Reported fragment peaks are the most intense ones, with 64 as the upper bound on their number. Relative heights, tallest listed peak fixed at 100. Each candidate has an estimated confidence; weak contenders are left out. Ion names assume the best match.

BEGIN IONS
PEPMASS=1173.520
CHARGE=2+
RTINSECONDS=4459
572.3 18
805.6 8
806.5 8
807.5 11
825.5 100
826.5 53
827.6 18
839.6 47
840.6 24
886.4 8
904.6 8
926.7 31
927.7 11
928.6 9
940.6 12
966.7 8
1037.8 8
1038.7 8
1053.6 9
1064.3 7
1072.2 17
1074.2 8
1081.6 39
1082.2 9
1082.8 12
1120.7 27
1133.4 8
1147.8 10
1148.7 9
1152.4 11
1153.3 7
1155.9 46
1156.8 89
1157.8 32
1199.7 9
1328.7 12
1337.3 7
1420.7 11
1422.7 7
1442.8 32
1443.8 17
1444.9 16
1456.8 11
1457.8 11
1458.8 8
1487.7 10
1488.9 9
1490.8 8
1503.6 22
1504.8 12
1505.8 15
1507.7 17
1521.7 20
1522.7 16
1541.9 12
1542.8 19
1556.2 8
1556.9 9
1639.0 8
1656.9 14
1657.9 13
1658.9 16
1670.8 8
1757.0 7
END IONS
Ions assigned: 572.3: y(5); 805.6: b(8); 807.5: y(8)-H2O; 825.5: y(8); 826.5: y(8) iso1; 886.4: b(9)-H2O; 904.6: b(9); 926.7: y(9); 927.7: y(9) iso1; 1037.8: y(19)²⁺; 1072.2: b(20)²⁺ or y(20)-H2O²⁺; 1199.7: y(11); 1328.7: y(12); 1420.7: b(13); 1442.8: y(13); 1443.8: y(13) iso1; 1503.6: b(14)-H2O; 1504.8: b(14)-H2O iso1; 1521.7: b(14); 1522.7: b(14) iso1; 1541.9: y(14); 1656.9: y(15); 1657.9: y(15) iso1; 1658.9: b(16)-NH3; 1757.0: b(17)-H2O
Leading candidate: GQSGSC[+71.0371]VDVNEC[+57.0215]LTPGVC[+57.0215]AHGK
Certainty: 35%
Precursor neutral mass: 2345.025 Da

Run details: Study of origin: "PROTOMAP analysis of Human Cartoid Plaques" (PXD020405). Material from Homo sapiens was analysed. The sample: material: carotid atherosclerotic plaque tissue; clinical group: carotid atherosclerosis; method: SDS-PAGE in-gel tryptic digest, label-free LC-MS/MS; fraction: gel band 1. Protease for the digest: trypsin. Precursor fragmentation: CID. Fragment m/z values are accurate only to about 0.5.